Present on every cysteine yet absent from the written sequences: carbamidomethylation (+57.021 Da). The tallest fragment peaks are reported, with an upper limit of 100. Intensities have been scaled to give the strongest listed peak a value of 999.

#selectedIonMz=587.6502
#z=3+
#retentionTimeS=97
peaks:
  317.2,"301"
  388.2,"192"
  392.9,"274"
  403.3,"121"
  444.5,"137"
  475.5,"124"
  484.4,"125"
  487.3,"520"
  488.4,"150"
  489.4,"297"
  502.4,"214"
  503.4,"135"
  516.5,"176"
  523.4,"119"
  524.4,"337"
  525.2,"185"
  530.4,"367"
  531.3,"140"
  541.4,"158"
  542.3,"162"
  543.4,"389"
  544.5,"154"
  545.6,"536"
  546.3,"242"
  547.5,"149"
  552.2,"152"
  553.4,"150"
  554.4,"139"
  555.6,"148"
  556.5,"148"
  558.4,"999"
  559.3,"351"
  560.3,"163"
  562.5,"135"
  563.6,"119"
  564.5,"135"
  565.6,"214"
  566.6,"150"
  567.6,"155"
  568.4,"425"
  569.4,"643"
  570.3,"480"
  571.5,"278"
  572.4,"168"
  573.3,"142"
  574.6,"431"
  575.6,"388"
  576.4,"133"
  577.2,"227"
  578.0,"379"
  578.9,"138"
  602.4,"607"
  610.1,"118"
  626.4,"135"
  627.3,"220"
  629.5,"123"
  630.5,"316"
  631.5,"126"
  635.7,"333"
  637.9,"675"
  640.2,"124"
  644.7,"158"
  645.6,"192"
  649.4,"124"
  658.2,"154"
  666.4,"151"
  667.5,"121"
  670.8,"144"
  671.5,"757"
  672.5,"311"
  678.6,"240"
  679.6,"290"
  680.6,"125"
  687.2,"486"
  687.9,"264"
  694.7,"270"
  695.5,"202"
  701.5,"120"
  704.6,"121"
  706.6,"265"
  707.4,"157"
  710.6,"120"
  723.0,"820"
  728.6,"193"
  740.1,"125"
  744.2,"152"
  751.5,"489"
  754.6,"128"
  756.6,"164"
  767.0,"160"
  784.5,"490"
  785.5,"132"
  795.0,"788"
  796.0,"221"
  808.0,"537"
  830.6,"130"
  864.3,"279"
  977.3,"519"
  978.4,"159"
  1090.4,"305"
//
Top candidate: LDNGDYDAIILAVAGLK
Reliability: confident
Chemical formula: C79H129N19O26 | Explained intensity: 38% | Bond coverage: 11 of 16 | Residues whose order the peaks leave open: L1-D2, N3-Y6, D7-A8
Fragment matches:
317.2	y3
388.2	y4
392.9	y8^2
487.3	y5
488.4	y5+i
489.4	b9^2
541.4	y6-17
542.3	y11^2
545.6	b10^2
558.4	y6
559.3	y6+i
602.4	b11^2
637.9	b12^2
671.5	y7
672.5	y7+i
723.0	b14^2
751.5	b15^2
767.0	y15^2
784.5	y8
785.5	y8+i
808.0	b16^2
864.3	b8
977.3	b9
978.4	b9+i

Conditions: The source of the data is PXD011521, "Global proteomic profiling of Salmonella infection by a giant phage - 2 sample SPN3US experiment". The digestion used trypsin. The peptides were measured on LTQ Orbitrap Velos. The fragment scans are low resolution (about ±0.5 m/z).